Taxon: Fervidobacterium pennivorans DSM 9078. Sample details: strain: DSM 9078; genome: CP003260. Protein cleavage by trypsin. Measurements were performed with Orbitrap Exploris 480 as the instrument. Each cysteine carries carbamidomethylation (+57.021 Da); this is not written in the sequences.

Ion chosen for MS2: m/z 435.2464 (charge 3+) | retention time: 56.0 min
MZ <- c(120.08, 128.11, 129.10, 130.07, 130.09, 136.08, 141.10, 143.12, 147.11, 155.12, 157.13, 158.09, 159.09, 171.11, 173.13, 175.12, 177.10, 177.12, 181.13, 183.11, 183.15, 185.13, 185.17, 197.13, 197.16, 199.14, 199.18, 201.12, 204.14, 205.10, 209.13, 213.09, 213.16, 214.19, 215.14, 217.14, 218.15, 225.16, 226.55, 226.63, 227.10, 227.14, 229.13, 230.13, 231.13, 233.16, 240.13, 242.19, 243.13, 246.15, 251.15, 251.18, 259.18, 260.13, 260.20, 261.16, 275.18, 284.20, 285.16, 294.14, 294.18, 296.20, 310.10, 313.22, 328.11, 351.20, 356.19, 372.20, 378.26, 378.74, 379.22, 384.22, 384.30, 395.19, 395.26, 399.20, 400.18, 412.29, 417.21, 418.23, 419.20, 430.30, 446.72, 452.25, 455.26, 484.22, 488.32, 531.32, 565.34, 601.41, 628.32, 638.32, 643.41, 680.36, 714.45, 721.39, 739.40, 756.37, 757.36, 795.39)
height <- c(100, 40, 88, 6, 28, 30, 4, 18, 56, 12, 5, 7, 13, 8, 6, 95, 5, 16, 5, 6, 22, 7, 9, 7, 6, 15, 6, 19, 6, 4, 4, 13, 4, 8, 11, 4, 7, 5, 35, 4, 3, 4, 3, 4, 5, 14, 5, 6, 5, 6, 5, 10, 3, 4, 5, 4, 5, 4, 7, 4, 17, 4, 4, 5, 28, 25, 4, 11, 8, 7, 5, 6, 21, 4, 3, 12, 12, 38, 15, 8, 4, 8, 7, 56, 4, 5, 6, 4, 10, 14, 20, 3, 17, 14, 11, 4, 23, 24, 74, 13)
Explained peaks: 120.08: immonium F, 129.10: y1-H2O, 130.09: y1-NH3, 147.11: y1, 214.19: a2, 225.16: b2-NH3, 226.63: y4²⁺, 242.19: b2, 284.20: internal-IAV, 294.18: y2, 296.20: b3-NH3, 313.22: b3, 328.11: internal-PDD, 351.20: y3, 384.30: a4, 395.26: b4-NH3, 412.29: b4, 418.23: b8-NH3²⁺, 446.72: y8²⁺, 452.25: y4, 565.34: y5, 680.36: y6, 721.39: b7-H2O, 739.40: b7, 795.39: y7
Peptide call: KIAVPDDITGFK
ID confidence: secure, 99%
PTMs: none; Calculated monoisotopic mass: 1302.7184 Da; Mass error: -0.8 ppm; Explained intensity: 41%; Backbone bonds with an ion: 10 of 11; Taxon: Fervidobacterium pennivorans; Observed mass: 1302.717 Da